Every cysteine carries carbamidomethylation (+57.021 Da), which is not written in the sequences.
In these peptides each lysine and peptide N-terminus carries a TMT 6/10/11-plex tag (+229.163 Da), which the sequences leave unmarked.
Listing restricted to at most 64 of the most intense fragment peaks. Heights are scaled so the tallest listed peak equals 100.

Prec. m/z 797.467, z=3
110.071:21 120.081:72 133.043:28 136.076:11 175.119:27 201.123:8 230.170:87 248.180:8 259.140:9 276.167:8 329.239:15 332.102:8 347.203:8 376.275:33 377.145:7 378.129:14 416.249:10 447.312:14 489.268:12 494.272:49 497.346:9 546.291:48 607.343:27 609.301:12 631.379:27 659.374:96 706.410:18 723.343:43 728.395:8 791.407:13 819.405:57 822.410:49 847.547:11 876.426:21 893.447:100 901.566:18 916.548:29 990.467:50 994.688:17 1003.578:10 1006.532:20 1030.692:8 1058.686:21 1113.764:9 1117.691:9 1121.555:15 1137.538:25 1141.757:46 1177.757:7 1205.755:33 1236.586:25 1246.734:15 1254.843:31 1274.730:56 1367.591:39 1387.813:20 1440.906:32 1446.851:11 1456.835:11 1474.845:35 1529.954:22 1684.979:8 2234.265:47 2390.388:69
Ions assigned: y1 +K (376.275), y2 +A (447.312), y3 +C (607.343), y4 +V (706.410), y6 +PL (916.548), y7 +S (1003.578), b1 +W (416.249), b4 +AGK (901.566), b7 +PFE (1274.730), b8 +L (1387.813), b9 +S (1474.845), b11 +PL (1684.979), b9-H2O (1456.835), a7 (1246.734), a9 (1446.851), precursor (2390.388), imm F (120.081), imm C(cam) (133.043), intact tag (230.170)
Candidate: WAGKPFELSPLVCAK, 99%
Formula: C104[13C]12H183N22[15N]3O26S
Bond coverage: 9 of 14
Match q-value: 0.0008
Observed mass: 2389.379 Da

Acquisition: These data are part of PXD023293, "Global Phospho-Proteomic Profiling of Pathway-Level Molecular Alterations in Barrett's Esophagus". Source species: Homo sapiens. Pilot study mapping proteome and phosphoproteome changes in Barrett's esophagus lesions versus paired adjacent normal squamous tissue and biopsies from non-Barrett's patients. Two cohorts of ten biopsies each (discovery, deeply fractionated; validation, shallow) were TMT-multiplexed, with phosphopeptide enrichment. Sample conditions: material: esophageal biopsy; multiplexed: Barrett's esophagus, paired adjacent normal and non-Barrett's control biopsies. The sample was digested using trypsin. The mass spectrometer used for acquisition was Q Exactive HF-X. Fragment peaks have been charge-reduced to 1+ wherever their charge could be determined.